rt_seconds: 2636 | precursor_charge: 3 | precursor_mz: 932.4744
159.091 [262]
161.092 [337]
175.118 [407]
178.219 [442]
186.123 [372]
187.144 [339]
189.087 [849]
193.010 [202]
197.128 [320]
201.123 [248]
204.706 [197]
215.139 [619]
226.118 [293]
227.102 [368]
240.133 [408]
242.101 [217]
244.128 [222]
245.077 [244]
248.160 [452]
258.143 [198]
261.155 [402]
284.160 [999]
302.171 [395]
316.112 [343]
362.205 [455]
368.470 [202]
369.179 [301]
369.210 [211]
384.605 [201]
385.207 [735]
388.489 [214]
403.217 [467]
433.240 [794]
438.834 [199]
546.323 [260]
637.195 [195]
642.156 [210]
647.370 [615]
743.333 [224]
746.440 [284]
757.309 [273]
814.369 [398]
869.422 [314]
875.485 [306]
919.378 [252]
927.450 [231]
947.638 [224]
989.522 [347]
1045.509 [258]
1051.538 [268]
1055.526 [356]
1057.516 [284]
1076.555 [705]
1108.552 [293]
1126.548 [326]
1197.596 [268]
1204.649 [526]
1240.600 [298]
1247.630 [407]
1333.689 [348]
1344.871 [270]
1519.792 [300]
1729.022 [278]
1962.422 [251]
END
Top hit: TSLTLDEAVKM(+15.99)AWEKSNEVTLANTK, very strong, 99%
Modified residues: oxidation on M11; Theoretical neutral mass: 2794.4059 Da; Intensity explained: 56%; Cleavages seen: 15 of 24; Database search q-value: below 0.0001; Order not fixed by the main ion series: T1-S2, L5-K10, M11-W13, T24-K25
Peak labels:
  248.16 y2
  362.21 y3
  433.24 y4
  546.32 y5
  647.37 y6
  746.44 y7
  875.49 y8
  989.52 y9
  1076.56 y10
  1204.65 y11
  1333.69 y12
  869.42 y15^2+
  1247.63 y22^2+
  189.09 b2
  302.17 b3
  403.22 b4
  284.16 b3-H2O
  385.21 b4-H2O
  161.09 a2
  187.14 int(LT-CO)
  197.13 int(LT-H2O)
  201.12 int(SL)
  215.14 int(LT)
  240.13 int(EK-H2O)
  245.08 int(DE)
  258.14 int(EK)
  316.11 int(DEA)
  159.09 Imm-W

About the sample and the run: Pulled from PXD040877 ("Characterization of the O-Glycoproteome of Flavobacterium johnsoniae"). The sample comes from Flavobacterium johnsoniae UW101. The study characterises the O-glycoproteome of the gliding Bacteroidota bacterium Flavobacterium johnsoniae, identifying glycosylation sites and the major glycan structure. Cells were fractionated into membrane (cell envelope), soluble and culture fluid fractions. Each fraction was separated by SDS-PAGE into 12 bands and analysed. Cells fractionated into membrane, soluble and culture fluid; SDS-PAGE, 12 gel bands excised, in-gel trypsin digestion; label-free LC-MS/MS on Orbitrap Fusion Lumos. Conditions of this sample: strain: UW101; extract: SDS-PAGE gel bands, trypsin digest. Proteolytic enzyme: trypsin. The instrument was Orbitrap Fusion Lumos.